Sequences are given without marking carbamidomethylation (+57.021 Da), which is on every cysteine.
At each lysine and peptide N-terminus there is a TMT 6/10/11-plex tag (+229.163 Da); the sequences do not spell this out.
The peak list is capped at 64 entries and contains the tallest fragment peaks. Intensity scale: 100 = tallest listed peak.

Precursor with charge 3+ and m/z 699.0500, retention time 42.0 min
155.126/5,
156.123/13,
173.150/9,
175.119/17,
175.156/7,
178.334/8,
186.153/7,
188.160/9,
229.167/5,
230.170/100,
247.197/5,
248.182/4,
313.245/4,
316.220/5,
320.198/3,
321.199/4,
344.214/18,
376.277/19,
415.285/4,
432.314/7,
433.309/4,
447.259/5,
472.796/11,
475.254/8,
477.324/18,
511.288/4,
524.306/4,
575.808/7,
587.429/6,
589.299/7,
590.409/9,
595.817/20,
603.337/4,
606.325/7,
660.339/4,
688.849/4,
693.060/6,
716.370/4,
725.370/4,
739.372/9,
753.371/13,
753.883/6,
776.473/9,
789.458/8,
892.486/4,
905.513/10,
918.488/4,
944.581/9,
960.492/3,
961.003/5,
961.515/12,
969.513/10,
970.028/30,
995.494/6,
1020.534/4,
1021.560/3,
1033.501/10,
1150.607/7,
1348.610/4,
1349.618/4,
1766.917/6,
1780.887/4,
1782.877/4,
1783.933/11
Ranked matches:
1. NMNKEDEGEITK	99%
Modified residues: only the fixed ones; Chemical formula: C80[13C]12H154N19[15N]3O30S; Calculated mass: 2094.1236 Da; Cleavages seen: 10 of 11; Precursor neutral mass: 2094.128 Da
Ion assignments: intact tag at 230.170, a1 at 316.220, b1 at 344.214, y1 at 376.277, a2 at 447.259, b2 at 475.254, y2 at 477.324, b3 at 589.299, y3 at 590.409, b6^2+ at 595.817, b7^2+ at 660.339, b8^2+ at 688.849, b9^2+ at 753.371, y5 at 776.473, y6 at 905.513, y7 at 1020.534

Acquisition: The biological source of the sample is Homo sapiens. The study screens proteins in lower extremity arteries from patients with type 2 diabetes and from non-diabetic controls to find therapeutic targets for diabetic vascular complications. Three diabetic and three control artery samples, obtained at amputation, were labelled with a 6-plex TMT and measured together in repeated injections. Sample conditions: material: lower extremity artery. Enzyme used for proteolysis: trypsin. Instrument and fragmentation method: TripleTOF 5600, HCD.